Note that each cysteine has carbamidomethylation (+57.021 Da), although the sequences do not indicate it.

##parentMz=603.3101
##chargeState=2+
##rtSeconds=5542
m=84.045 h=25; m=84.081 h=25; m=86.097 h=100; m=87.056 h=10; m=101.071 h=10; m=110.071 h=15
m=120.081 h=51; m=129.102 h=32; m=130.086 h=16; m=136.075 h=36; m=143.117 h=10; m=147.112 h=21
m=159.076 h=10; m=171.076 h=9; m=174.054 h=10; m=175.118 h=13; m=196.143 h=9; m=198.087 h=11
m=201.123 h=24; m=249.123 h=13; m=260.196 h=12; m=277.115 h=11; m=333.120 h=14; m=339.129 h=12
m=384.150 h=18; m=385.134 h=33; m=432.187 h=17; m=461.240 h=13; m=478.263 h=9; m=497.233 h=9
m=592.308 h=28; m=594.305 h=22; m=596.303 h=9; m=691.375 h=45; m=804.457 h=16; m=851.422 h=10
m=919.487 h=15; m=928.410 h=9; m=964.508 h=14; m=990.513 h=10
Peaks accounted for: 147.11 = y1; 260.20 = y2; 478.26 = y3; 592.31 = y4; 691.38 = y5; 804.46 = y6; 919.49 = y7; 129.10 = y1-18; 130.09 = y1-17; 461.24 = y3-17; 198.09 = b2-18; 384.15 = b4-18; 385.13 = b4-17; 497.23 = b5-18; 596.30 = b6-18; 928.41 = b8-18; 101.07 = a1; 594.31 = prec-18^2; 159.08 = int. SA; 333.12 = int. NW[+31.9898]; 432.19 = int. VNW[+31.9898]; 84.05 = imm(Q-17); 84.08 = imm(K-17); 86.10 = imm(L/I); 87.06 = imm(N)
Hits:
1. QSADIVNW[+31.9898]LK: 90%
Modified residues: dioxidation on W8
Theoretical neutral mass: 1204.6088 Da
Intensity explained: 68%
Bond coverage: 7 of 9
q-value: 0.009
Protein: Protein disulfide-isomerase (MEDL_49254, A0A8S3TYR7)
Position in protein: 117-126
Species: Mytilus edulis
Observed mass: 1204.606 Da

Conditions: Organism: Mytilus edulis. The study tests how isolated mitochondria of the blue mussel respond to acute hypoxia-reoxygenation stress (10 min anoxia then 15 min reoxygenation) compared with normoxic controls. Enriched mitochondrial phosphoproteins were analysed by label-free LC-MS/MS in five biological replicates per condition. Experimental condition: material: digestive gland mitochondria; extract: phosphoprotein enrichment; treatment: normoxic control. Digestion protease: trypsin. Instrument: Q Exactive.